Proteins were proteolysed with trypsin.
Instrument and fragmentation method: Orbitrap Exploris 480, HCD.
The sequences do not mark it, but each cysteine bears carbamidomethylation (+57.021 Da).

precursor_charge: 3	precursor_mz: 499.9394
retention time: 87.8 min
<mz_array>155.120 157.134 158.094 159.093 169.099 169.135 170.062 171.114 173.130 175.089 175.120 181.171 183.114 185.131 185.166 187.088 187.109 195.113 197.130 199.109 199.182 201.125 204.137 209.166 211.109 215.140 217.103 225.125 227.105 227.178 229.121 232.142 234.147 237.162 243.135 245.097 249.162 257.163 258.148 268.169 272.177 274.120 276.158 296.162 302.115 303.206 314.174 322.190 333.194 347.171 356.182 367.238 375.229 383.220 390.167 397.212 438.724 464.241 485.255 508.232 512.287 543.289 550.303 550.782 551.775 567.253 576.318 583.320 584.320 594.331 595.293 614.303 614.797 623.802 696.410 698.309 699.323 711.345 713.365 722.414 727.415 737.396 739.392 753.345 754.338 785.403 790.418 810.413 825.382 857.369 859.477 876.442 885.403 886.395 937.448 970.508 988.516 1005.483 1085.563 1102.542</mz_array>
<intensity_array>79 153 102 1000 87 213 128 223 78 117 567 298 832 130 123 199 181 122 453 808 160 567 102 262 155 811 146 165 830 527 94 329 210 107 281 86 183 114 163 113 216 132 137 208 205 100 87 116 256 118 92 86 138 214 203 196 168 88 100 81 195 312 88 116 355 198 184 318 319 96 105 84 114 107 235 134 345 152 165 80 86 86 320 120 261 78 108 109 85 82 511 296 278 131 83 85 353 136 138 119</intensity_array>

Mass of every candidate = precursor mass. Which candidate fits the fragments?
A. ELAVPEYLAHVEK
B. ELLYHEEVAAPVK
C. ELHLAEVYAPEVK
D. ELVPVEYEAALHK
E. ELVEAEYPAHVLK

Candidate A: ELAVPEYLAHVEK. Count of matched b and y ions: 11 for A, 1 for B, 2 for C, 1 for D and 1 for E.

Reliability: 99%
Annotated peaks: 215.14 is a2, 859.48 is y7, 988.52 is y8, 584.32 is y10-NH3^2, 583.32 is y5, 543.29 is y9^2, 243.14 is b2, 696.41 is y6, 296.16 is b3-H2O, 512.29 is y4, 225.13 is b2-H2O, 258.15 is y2-H2O, 1085.56 is y9, 375.23 is y3, 276.16 is y2, 314.17 is b3, 970.51 is y8-H2O